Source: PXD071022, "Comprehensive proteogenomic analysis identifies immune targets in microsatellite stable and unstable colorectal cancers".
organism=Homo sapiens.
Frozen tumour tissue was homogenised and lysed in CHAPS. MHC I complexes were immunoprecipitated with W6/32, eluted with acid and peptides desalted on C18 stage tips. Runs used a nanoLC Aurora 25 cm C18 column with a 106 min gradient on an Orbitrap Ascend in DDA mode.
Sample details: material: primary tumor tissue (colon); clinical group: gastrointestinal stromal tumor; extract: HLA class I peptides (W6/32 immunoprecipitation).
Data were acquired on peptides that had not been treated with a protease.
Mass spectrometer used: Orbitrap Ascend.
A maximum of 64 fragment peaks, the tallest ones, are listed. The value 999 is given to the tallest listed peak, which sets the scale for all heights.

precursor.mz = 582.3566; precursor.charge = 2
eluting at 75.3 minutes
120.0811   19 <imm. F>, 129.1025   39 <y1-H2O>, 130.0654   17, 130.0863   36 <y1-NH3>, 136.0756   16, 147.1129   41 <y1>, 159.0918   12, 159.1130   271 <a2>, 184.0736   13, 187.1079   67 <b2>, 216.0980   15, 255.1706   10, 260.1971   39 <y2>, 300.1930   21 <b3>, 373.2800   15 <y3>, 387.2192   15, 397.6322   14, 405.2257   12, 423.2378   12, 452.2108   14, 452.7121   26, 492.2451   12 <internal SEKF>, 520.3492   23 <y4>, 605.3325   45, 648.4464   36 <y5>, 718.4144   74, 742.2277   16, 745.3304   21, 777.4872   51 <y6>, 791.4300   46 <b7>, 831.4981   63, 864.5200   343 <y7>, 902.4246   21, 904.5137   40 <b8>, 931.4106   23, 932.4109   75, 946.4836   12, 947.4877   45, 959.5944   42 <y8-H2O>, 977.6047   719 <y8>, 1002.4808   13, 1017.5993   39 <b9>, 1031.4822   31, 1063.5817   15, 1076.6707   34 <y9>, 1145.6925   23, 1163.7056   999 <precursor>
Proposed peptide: SVLSEKFILK, 0.99
Monoisotopic mass: 1162.6962 Da; Error: +2.1 ppm; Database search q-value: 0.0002; Organism: Homo sapiens; Measured neutral mass: 1162.699 Da; Order taken from the database: none